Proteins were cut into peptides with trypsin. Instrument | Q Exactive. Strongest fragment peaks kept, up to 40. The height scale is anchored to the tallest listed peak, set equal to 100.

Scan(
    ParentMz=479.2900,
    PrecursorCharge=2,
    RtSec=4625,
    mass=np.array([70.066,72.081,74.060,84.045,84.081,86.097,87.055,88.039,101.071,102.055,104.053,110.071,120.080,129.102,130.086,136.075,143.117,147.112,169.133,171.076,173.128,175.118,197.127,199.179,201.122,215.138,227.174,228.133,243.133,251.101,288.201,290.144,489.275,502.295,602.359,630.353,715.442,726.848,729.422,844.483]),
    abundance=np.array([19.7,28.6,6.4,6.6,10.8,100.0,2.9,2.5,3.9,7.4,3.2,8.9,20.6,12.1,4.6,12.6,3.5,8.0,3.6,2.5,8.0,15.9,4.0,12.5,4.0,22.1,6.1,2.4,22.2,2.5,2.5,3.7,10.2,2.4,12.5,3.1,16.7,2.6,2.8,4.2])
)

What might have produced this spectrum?
LEIINSLR 99%

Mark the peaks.
imm E-H2O	84.045
imm L/I	86.097
imm N	87.055
imm E	102.055
internal SL-CO	173.128
y1	175.118
internal II-CO	199.179
internal SL	201.122
a2	215.138
internal II	227.174
internal IN	228.133
b2	243.133
y2	288.201
y4	489.275
y5	602.359
y6	715.442
y7	844.483

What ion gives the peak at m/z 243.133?
The m/z 243.133 peak is b2, meaning the first 2 residues (LE), charge 1+.

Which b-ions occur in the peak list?
b2.

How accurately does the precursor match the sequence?
Expected m/z 479.2900; deviation 0.0 ppm.